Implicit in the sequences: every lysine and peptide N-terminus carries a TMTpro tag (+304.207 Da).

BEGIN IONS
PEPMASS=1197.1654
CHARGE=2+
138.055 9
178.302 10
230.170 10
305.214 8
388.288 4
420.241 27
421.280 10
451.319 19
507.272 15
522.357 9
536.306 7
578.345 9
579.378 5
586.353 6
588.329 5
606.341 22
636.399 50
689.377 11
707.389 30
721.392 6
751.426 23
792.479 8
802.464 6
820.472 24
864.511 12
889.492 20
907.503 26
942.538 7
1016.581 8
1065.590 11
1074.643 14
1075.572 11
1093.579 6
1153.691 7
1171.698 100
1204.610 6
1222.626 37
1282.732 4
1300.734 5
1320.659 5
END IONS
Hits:
  DSVTLSWEPPLIDGGAK (prob. 0.99)
Modifications: only the fixed ones
Formula: C96[13C]14H175N21[15N]4O33
Precursor error: +1.1 ppm
Backbone bonds with an ion: 15 of 16
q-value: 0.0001
Species: Mus musculus
Measured neutral mass: 2392.316 Da
Peak assignments: 305.214 is whole tag | 420.241 is b1 | 421.280 is internal PPLI | 451.319 is y1 | 507.272 is b2 | 522.357 is y2 | 536.306 is internal PPLID | 578.345 is a3 | 579.378 is y3 | 586.353 is y9++ | 588.329 is b3-H2O | 606.341 is b3 | 636.399 is y4 | 689.377 is b4-H2O | 707.389 is b4 | 751.426 is y5 | 792.479 is a5 | 802.464 is b5-H2O | 820.472 is b5 | 864.511 is y6 | 889.492 is b6-H2O | 907.503 is b6 | 1065.590 is a7 | 1074.643 is y8 | 1075.572 is b7-H2O | 1093.579 is b7 | 1153.691 is y9-H2O | 1171.698 is y9 | 1204.610 is b8-H2O | 1222.626 is b8 | 1282.732 is y10-H2O | 1300.734 is y10

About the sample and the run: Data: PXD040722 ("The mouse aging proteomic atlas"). Sample source (organism): Mus musculus. Conditions of this sample: strain: C57BL/6J; genotype: wild type; mixed in run: ages 6, 15, 24 and 30 months. For digestion, trypsin was used. Spectra were acquired on Orbitrap Fusion Lumos.